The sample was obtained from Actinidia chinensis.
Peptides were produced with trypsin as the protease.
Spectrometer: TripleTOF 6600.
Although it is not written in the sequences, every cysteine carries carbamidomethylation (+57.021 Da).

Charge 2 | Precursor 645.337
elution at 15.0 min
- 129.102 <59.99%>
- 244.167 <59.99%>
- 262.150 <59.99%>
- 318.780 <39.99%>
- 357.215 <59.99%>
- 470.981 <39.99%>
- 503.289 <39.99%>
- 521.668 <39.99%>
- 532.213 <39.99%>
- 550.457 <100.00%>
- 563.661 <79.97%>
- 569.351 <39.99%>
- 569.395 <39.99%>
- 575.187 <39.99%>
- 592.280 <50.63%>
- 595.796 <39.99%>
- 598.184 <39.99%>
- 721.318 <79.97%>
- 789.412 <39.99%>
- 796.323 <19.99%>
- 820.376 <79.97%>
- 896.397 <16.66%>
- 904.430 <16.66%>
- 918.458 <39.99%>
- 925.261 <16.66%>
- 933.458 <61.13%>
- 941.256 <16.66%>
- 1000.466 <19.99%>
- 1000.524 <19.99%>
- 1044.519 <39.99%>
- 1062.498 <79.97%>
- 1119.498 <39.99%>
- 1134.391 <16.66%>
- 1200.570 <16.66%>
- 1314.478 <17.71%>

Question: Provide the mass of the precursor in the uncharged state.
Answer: 1288.659 Da, calculated as (m/z − 1.00728) × 2.

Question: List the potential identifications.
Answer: VKEIVESNESR (99%)

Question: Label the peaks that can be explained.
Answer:
262.150: y2
357.215: b3
592.280: y5
595.796: y10++
721.318: y6
820.376: y7
933.458: y8
1062.498: y9

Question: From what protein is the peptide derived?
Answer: Histidine--tRNA ligase, cytoplasmic (CEY00_Acc12905, A0A2R6R0Q9), residues 446 to 456 (not unique: other genes encoding it, 1).

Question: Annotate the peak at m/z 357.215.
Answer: m/z 357.215 is labelled b3, which refers to the first 3 residues (VKE), charge 1+.

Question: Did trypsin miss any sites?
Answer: Missed after K2; count 1.

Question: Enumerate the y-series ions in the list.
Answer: y2, y5, y6, y7, y8, y9 and y10.